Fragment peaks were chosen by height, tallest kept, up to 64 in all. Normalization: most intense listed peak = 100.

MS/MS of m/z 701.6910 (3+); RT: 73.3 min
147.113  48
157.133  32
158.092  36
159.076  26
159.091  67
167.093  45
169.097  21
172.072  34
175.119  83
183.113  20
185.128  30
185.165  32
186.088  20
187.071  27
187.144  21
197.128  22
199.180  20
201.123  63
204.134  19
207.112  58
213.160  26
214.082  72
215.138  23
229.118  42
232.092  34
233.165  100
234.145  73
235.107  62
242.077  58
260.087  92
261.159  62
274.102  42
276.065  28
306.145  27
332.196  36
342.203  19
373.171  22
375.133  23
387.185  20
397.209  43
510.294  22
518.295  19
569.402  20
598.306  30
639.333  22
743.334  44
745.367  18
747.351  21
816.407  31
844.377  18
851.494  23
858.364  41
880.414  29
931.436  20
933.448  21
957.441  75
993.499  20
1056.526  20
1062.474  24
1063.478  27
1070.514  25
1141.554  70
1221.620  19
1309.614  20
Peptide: (cam)-SDLSADINEHLIVELYSK (40%); else another sequence or form (60%)
Precursor neutral mass: 2102.051 Da
Peaks accounted for: y1 (147.113) | y2 (234.145) | y3 (397.209) | y4 (510.294) | y5 (639.333) | y7 (851.494) | b2 (260.087) | b3 (373.171) | b2-H2O (242.077) | a2 (232.092)

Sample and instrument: The sample analysed here came from Escherichia coli. enzyme=trypsin. MS instrument: Q Exactive | fragmentation: HCD.